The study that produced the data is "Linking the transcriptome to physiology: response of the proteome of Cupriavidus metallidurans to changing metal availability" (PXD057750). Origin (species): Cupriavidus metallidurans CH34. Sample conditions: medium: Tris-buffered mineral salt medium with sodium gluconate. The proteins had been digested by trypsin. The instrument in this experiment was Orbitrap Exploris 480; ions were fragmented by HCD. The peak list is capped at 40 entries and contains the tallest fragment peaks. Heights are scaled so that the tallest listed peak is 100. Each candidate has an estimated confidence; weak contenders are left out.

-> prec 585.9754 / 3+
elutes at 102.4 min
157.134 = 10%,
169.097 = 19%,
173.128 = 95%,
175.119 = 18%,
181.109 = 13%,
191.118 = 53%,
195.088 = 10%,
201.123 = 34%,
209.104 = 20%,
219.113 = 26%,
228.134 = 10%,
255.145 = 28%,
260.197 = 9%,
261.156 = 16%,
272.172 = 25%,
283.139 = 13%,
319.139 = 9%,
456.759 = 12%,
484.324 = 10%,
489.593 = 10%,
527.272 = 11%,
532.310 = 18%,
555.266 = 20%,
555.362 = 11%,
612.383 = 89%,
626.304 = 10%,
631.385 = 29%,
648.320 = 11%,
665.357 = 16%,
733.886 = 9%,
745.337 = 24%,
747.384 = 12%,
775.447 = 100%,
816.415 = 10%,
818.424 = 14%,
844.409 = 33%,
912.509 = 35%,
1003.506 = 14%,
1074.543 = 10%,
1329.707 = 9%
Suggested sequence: AFAHGFNVHYGAVIPR [99%]
Modifications: none
Error: +2.2 ppm
Intensity explained: 63%
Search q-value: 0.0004
From protein: Ketol-acid reductoisomerase (NADP(+)) (ilvC, Q1LPX7)
Protein positions: 104-119
Protein's organism: Cupriavidus metallidurans
Specificity: one end was not made by the enzyme
Order not shown by the fragments: A1-F2, G5-N7, V13-I14
What each peak is: 775.447 -> y(7); 612.383 -> y(6); 191.118 -> a(2); 912.509 -> y(8); 844.409 -> b(8); 255.145 -> y(2)-NH3; 219.113 -> b(2); 272.172 -> y(2); 745.337 -> b(7); 209.104 -> int. AH; 175.119 -> y(1); 665.357 -> y(12) 2+; 181.109 -> int. AH-CO; 456.759 -> y(8) 2+; 555.362 -> y(5); 228.134 -> int. GAV; 816.415 -> a(8); 489.593 -> y(13) 3+; 195.088 -> int. HG; 484.324 -> y(4); 733.886 -> y(13) 2+; 319.139 -> int. GFN; 1329.707 -> y(12)